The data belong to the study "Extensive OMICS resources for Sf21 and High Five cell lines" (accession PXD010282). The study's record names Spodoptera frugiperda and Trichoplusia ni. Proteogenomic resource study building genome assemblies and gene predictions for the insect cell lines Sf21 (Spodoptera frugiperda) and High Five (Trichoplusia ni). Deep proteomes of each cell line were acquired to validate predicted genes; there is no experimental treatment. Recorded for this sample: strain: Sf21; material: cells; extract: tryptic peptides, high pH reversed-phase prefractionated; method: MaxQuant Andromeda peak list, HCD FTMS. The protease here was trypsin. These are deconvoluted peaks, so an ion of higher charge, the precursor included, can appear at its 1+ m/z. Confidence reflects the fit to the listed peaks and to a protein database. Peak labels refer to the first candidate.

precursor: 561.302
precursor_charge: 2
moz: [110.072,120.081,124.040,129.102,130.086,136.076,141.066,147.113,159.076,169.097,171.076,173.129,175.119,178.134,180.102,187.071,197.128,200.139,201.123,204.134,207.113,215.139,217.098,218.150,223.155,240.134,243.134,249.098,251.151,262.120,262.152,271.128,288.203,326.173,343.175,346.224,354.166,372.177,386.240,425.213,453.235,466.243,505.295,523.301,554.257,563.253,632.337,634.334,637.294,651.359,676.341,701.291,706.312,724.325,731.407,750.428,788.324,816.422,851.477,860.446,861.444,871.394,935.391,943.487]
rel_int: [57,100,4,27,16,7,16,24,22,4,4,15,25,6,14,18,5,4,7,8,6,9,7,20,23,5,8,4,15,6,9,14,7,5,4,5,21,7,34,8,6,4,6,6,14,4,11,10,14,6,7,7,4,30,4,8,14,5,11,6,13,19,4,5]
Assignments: y1 +K 147.113, y2 +A 218.150, y4 +PA 386.240, y5 +H 523.301, y5²⁺ 262.152, y6 +Q 651.359, y7 +V 750.428, y8 +T 851.477, b2 +(fo)-EI 271.128, b3 +T 372.177, y1-H2O 129.102, y1-NH3 130.086, y2-H2O 200.139, y2-NH3 201.123, y6-NH3 634.334, b3-H2O 354.166, b4-H2O 453.235, a2 243.134, int(PAA) 240.134, int(TVQH) 466.243, Imm-H 110.072
Rank 1: (fo)-EITVQHPAAK
Estimated probability: 85%
Formula: C49H80N14O16
Share of listed intensity explained: 37%
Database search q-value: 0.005
Neutral mass: 1120.589 Da
Order not fixed by the main ion series: E1-I2, P7-A8